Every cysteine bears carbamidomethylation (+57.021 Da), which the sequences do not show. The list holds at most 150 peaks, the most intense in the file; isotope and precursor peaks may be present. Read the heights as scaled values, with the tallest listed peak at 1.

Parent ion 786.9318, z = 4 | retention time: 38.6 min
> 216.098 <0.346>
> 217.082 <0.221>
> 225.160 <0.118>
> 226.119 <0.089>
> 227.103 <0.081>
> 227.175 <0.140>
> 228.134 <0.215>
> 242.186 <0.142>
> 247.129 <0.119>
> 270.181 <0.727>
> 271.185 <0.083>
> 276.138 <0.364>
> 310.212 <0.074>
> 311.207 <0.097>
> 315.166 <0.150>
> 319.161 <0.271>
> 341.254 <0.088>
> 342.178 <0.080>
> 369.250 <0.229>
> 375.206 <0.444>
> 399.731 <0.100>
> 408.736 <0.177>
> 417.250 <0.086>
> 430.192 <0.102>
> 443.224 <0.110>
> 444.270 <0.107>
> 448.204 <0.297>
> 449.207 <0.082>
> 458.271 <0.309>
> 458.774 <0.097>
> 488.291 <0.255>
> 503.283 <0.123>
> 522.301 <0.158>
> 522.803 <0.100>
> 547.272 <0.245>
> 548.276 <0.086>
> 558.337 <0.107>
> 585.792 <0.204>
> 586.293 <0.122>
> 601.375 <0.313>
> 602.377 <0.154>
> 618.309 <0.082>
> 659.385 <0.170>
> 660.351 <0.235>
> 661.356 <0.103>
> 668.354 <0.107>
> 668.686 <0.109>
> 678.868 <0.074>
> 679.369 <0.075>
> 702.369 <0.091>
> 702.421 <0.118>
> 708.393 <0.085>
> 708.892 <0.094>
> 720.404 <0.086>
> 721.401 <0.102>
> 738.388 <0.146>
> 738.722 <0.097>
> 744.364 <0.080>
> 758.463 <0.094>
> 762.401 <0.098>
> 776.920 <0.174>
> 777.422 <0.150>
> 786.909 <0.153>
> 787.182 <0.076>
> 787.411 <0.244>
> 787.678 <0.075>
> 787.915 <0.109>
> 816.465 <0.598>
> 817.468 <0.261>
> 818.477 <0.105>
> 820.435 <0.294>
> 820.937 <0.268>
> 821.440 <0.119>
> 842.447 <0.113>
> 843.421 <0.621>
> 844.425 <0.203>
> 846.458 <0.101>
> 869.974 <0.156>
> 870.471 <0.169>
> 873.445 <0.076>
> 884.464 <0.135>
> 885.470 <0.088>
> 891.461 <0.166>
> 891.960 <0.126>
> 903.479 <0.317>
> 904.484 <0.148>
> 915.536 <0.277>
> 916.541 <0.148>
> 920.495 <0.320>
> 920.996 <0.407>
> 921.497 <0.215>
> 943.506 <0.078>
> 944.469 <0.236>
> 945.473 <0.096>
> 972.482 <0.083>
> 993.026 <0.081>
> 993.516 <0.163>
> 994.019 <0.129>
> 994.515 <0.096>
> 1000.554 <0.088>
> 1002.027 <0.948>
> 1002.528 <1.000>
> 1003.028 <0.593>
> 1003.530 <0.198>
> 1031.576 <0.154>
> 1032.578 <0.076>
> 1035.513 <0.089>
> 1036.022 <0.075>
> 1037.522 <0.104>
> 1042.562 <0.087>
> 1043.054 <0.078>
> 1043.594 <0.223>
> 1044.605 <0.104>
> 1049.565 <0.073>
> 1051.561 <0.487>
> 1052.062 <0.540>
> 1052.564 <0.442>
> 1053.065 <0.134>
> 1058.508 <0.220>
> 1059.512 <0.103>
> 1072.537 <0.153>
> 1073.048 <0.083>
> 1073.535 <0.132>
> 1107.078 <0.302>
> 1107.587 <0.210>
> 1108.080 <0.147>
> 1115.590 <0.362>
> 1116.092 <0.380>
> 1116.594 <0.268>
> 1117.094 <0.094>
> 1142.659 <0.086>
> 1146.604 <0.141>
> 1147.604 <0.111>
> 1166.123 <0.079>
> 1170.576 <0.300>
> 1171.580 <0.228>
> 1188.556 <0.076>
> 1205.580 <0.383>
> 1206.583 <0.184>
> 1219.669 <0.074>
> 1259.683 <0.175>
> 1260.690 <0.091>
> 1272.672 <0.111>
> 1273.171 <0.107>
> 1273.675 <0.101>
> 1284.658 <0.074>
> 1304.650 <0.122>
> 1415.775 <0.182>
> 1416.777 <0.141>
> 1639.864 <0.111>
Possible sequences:
- M(ox)KVLITNVQVYTVSHGVIDKGSVLVEDGK, 99%
Modified residues: oxidation on M1
Molecular formula: C139H234N36O44S
Calculated monoisotopic mass: 3143.6900 Da
Precursor error: +2.6 ppm
Matched intensity: 70%
Cleavages seen: 23 of 28
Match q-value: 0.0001
From protein: Dihydroorotase (COPRO5265_0356, B5Y7H5)
Protein's organism: Coprothermobacter proteolyticus
Peak identities: 216.098 internal-TN, 227.175 internal-LI, 228.134 internal-VQ, 270.181 internal-GVI, 271.185 internal-GVI isotope, 276.138 b2, 311.207 b3-CH4SO, 315.166 internal-TNV, 319.161 y3, 341.254 internal-KVL, 342.178 internal-NVQ, 375.206 b3, 399.731 b7-H2O++, 408.736 b7++, 430.192 y4-H2O, 443.224 internal-TNVQ, 448.204 y4, 449.207 y4 isotope, 458.271 b8++, 458.774 b8++ isotope, 488.291 b4, 522.301 b9++, 522.803 b9++ isotope, 547.272 y5, 548.276 y5 isotope, 601.375 b5, 602.377 b5 isotope, 660.351 y6, 661.356 y6 isotope, 668.354 y19+++, 668.686 y19+++ isotope, 702.421 b6, 708.393 y14++, 708.892 y14++ isotope, 776.920 y15++, 777.422 y15++ isotope, 816.465 b7, 817.468 b7 isotope, 818.477 b7 2nd isotope, 820.435 y16++, 820.937 y16++ isotope, 821.440 y16++ 2nd isotope, 846.458 y8, 869.974 y17++, 870.471 y17++ isotope, 903.479 y9, 904.484 y9 isotope, 915.536 b8, 916.541 b8 isotope, 920.495 y18++, 920.996 y18++ isotope, 921.497 y18++ 2nd isotope, 943.506 b17++, 993.026 y19-H2O++, 993.516 y19-NH3++, 994.019 y19-NH3++ isotope, 994.515 y19-NH3++ 2nd isotope, 1002.027 y19++, 1002.528 y19++ isotope, 1003.028 y19++ 2nd isotope, 1003.530 y19++ 3rd isotope, 1031.576 y10, 1032.578 y10 isotope, 1042.562 y20-H2O++, 1043.054 y20-H2O++ isotope, 1043.594 b9, 1044.605 b9 isotope, 1051.561 y20++, 1052.062 y20++ isotope, 1052.564 y20++ 2nd isotope, 1053.065 y20++ 3rd isotope, 1107.078 y21-NH3++, 1107.587 y21-NH3++ isotope, 1108.080 y21-NH3++ 2nd isotope, 1115.590 y21++, 1116.092 y21++ isotope, 1116.594 y21++ 2nd isotope, 1117.094 y21++ 3rd isotope, 1142.659 b10, 1146.604 y11, 1147.604 y11 isotope, 1259.683 y12, 1260.690 y12 isotope, 1272.672 y24++, 1273.171 y24++ isotope, 1273.675 y24++ 2nd isotope, 1415.775 y14, 1416.777 y14 isotope, 1639.864 y16

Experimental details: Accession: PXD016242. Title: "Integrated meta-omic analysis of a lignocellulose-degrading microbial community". Recorded for this sample: organism: SEM1b microbial consortium (Ruminiclostridium thermocellum, Coprothermobacter proteolyticus, Methanothermobacter thermautotrophicus and others); material: cells from culture; medium: spruce cellulose medium; time: 23 h. Enzymatic digestion was performed using trypsin. Mass spectrometer Q Exactive, fragmentation HCD.